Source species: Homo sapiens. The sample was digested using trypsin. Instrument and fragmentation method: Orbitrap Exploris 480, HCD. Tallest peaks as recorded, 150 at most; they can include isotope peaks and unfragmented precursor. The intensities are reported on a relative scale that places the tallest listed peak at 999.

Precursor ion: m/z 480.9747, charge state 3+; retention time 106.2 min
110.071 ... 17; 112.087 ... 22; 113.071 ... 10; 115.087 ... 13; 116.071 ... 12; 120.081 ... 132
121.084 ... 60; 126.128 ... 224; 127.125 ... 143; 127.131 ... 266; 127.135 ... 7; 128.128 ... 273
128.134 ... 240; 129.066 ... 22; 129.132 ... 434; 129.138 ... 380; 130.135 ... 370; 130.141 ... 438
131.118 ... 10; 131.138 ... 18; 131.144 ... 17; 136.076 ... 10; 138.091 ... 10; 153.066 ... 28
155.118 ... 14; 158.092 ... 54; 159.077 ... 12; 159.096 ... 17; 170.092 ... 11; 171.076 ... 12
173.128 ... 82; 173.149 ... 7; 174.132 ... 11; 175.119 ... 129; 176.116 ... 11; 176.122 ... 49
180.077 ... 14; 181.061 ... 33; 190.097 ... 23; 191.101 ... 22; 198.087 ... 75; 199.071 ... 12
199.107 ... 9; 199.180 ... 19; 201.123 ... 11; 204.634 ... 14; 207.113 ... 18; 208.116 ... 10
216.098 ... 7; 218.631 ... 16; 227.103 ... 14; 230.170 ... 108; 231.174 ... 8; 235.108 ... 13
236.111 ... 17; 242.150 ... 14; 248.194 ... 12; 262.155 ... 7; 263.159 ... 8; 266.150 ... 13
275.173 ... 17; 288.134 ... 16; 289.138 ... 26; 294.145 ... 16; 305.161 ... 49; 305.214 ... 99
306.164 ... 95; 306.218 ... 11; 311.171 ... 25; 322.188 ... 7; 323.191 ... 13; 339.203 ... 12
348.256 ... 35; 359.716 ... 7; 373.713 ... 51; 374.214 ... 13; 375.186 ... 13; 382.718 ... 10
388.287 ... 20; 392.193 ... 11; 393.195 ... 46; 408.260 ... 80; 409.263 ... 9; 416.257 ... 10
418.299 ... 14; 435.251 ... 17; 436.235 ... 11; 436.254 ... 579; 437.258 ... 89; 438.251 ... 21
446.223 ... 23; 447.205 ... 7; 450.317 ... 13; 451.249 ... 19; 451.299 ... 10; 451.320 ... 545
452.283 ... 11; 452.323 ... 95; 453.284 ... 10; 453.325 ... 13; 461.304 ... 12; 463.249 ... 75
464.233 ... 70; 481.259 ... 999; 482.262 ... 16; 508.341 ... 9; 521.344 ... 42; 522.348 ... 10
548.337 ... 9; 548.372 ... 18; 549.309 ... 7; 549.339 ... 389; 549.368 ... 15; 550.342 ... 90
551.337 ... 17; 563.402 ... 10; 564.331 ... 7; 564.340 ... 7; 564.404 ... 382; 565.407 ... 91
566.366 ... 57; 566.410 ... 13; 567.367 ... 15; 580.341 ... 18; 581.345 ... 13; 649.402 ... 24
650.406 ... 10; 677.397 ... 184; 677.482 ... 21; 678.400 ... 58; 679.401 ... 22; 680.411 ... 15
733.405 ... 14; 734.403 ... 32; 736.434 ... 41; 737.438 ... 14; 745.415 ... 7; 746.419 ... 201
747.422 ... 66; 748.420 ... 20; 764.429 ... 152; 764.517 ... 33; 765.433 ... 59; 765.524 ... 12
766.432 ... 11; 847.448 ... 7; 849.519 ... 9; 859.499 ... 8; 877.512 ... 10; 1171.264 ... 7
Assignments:
* 451.32 = y1 +K[TMTpro]
* 564.40 = y2 +L
* 677.48 = y3 +L
* 764.52 = y4 +S
* 436.25 = b1 +[TMTpro]-M
* 549.34 = b2 +L
* 677.40 = b3 +Q
* 764.43 = b4 +S
* 877.51 = b5 +L
* 746.42 = b4-H2O
* 859.50 = b5-H2O
* 408.26 = a1
* 521.34 = a2
* 649.40 = a3
* 736.43 = a4
* 849.52 = a5
* 173.13 = int. SL-CO
* 198.09 = int. QS-H2O
* 201.12 = int. SL
* 216.10 = int. QS
* 242.15 = int. LQ
* 305.21 = intact tag
* 126.13 = reporter
* 127.13 = reporter
* 127.13 = reporter
* 127.14 = reporter
* 128.13 = reporter
* 128.13 = reporter
* 129.13 = reporter
* 129.14 = reporter
* 130.14 = reporter
* 130.14 = reporter
* 131.14 = reporter
* 131.14 = reporter
* 174.13 = int. SL-CO M+1
* 306.22 = intact tag M+1
* 409.26 = a1 M+1
* 437.26 = b1 M+1
* 452.32 = y1 M+1
* 453.33 = y1 M+2
* 522.35 = a2 M+1
* 550.34 = b2 M+1
* 565.41 = y2 M+1
* 566.41 = y2 M+2
* 650.41 = a3 M+1
* 678.40 = b3 M+1
* 679.40 = b3 M+2
* 737.44 = a4 M+1
* 747.42 = b4-H2O M+1
* 748.42 = b4-H2O M+2
* 765.43 = b4 M+1
* 765.52 = y4 M+1
* 766.43 = b4 M+2
What it could be:
- [TMTpro]-MLQSLLK[TMTpro] | 0.65
- [TMTpro]-MLQSIIK[TMTpro] | 0.35
These differ only by I and L, which have the same mass.